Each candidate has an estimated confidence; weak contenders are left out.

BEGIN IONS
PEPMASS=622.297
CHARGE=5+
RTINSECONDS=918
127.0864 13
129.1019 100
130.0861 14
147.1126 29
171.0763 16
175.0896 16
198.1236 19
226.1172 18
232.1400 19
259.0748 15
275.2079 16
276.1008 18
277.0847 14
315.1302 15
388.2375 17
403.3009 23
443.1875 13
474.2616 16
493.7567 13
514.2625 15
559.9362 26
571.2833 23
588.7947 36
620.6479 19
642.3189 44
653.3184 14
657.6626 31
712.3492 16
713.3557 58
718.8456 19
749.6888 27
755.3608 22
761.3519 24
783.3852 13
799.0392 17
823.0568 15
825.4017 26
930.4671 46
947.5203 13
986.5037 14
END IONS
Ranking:
#1 AKAQDGAAMEM(+15.99)QPLKSEEGGDGDEKDKKK (75%)
#2 AKAQDGAAM(+15.99)EMQPLKSEEGGDGDEKDKKK (25%)
Too few site-determining ions to place the modification firmly.
Species: Homo sapiens
What each peak is (top candidate): 129.1019 = y1-18; 713.3557 = b8; 930.4671 = y17^2; 642.3189 = b7; 588.7947 = y11^2; 147.1126 = y1; 825.4017 = y15^2; 761.3519 = y14^2; 571.2833 = b6; 403.3009 = y3; 755.3608 = y20^3; 620.6479 = y17^3; 198.1236 = int(QP-28); 226.1172 = int(QP); 276.1008 = int(M(+15.99)Q); 388.2375 = y6^2; 799.0392 = y21^3; 712.3492 = y19^3; 474.2616 = y8^2; 275.2079 = y2; 315.1302 = int(AQD); 514.2625 = b5; 259.0748 = int(EM(+15.99)-18); 277.0847 = int(EM(+15.99)); 130.0861 = y1-17; 653.3184 = y12^2; 127.0864 = b3-18^2; 947.5203 = y8

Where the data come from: The sample under study is from Homo sapiens. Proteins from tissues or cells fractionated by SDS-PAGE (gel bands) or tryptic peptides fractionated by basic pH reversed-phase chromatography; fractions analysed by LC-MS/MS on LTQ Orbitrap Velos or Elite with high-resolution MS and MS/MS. Conditions of this sample: clinical group: histologically normal; time: fetal; material: heart; extract: basic reversed-phase peptide fractionation; method: basic reversed-phase fractionation, LTQ Orbitrap Elite; fraction: 04. The protein sample was treated with trypsin for digestion. Fragmented by HCD.